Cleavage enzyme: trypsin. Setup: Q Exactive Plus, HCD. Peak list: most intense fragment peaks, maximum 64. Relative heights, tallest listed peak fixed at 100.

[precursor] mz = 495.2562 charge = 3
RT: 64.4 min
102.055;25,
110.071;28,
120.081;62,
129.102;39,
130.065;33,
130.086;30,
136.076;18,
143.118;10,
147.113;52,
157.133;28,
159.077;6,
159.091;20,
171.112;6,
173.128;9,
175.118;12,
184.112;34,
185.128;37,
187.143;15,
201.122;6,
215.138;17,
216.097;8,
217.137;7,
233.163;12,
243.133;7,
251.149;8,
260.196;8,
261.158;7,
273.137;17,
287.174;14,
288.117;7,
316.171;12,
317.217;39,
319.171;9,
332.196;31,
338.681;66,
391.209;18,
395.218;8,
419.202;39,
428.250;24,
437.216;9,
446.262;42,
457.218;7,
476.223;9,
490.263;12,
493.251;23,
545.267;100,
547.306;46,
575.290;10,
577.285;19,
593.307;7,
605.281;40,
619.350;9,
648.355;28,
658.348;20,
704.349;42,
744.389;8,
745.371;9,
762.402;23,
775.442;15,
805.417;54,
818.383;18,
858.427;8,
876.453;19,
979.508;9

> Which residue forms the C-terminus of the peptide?
Lysine, symbol K.

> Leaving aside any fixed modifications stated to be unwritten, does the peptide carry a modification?
Negative.

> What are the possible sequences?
{"EGLHWVNTTEGLK": "99%"}

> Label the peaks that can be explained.
y1 147.113
y5 547.306
b6-H2O 704.349
y4 446.262
b5-H2O 605.281
b4-H2O 419.202
y3 317.217
y1-H2O 129.102
y1-NH3 130.086
immonium H 110.071
y6 648.355
a1 102.055
y4-H2O 428.250
y7 762.402
immonium W 159.091
b7-H2O 818.383
y6-NH3^2+ 316.171
b4 437.216
y7-NH3 745.371
y2 260.196
y7-H2O 744.389
int(TEG) 288.117
a2 159.077

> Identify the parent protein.
Uncharacterized protein (AXG93_3856s1250, A0A176VXW9), residues 713 to 725; the same sequence is also encoded elsewhere (other genes: 1).